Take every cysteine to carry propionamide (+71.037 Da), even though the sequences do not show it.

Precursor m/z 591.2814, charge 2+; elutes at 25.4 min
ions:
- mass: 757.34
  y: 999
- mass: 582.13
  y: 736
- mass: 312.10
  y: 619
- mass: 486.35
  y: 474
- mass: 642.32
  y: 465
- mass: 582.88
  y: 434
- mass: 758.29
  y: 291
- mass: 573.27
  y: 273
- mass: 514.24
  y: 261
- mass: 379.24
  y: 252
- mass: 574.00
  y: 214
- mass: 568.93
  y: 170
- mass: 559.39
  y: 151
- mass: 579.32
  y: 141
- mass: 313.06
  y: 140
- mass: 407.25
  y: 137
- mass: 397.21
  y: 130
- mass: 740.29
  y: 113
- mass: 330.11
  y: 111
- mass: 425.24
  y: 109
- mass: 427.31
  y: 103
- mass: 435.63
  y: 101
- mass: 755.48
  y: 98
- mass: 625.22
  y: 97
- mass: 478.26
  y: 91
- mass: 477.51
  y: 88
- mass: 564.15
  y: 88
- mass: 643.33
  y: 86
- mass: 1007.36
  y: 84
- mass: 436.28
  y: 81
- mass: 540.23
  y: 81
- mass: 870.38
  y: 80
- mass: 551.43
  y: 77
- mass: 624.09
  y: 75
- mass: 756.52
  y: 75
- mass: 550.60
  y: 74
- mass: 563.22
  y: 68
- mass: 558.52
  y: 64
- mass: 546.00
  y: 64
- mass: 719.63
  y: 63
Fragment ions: y3+ (427.31), y4+ (514.24), y5+ (642.32), y6+ (757.34), y6++ (379.24), y7++ (435.63), y8++ (486.35), b4+ (425.24), b5+ (540.23), b7+ (755.48), b9+ (1007.36), y6-NH3+ (740.29), b4-H2O+ (407.25), a4+ (397.21), y2+ or b3+ (312.10), y7+ or b8+ (870.38), precursor-H2O++ (582.13), y5+ M+1 (643.33), y6+ M+1 (758.29)
Top candidate: [-17.0265]-QVTIDQSDHR, probability 99%
Mods: cyclisation to pyroglutamate on the N-terminus
Calculated monoisotopic mass: 1180.5473 Da
Precursor mass error: +0.8 ppm
Intensity explained: 66%
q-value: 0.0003
Observed mass: 1180.548 Da

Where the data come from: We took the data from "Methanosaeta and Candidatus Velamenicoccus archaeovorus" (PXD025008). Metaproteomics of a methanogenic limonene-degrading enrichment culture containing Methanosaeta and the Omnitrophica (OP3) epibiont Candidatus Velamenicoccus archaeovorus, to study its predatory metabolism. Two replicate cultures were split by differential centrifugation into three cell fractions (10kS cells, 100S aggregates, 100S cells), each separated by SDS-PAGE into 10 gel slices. Sample conditions: run type: fraction series; organism: Methanosaeta and Candidatus Velamenicoccus archaeovorus (enrichment culture); material: cells; medium: methanogenic medium with limonene as carbon source; fraction: gel slice 02. Peptides were generated by digestion with trypsin. Fragmentation was carried out by CID, with LTQ Orbitrap Velos as the instrument. Fragment m/z values are accurate only to about 0.5.